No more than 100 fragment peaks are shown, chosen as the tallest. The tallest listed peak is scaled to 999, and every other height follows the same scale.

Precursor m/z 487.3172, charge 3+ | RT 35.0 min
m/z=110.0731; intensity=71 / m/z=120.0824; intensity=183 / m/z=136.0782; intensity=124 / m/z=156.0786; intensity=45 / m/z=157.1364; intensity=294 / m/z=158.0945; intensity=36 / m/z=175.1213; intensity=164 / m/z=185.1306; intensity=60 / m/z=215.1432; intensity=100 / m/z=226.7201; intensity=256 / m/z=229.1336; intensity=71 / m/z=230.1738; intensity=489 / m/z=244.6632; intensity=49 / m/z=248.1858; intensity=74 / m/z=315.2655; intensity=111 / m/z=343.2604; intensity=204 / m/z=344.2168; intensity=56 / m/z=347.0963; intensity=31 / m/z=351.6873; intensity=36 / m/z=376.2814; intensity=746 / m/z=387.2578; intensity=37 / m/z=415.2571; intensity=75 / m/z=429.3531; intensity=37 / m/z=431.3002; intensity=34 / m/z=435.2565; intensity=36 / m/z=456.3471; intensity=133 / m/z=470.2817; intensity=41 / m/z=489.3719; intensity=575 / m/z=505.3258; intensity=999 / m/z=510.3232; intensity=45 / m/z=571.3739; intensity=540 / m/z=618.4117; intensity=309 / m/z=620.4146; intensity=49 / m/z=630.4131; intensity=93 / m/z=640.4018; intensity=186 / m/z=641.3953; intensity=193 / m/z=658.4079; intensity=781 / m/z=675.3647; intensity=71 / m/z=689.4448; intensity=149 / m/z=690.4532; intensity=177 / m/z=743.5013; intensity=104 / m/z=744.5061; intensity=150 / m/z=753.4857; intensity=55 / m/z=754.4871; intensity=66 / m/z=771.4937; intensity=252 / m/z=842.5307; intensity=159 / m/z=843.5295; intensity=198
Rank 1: [TMT6plex]-LIDSIAIEK[TMT6plex] (99%)
Formula: C61[13C]8H120N12[15N]2O19; Calculated mass: 1458.9063 Da; Cleavages seen: 8 of 8; Order not fixed by the main ion series: none
Marked peaks:
157.1364  internal-IA-28
185.1306  internal-IA
230.1738  tag ion
315.2655  a1
343.2604  b1
376.2814  y1
456.3471  b2
505.3258  y2
571.3739  b3
618.4117  y3
630.4131  a4
640.4018  b4-18
658.4079  b4
689.4448  y4
743.5013  a5
753.4857  b5-18
771.4937  b5
842.5307  b6

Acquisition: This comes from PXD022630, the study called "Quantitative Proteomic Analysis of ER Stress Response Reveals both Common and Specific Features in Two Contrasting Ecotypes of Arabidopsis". Sample species: Arabidopsis thaliana. Sample conditions: material: whole seedlings. Proteolytic enzyme: trypsin. Instrument and fragmentation method: Q Exactive, HCD.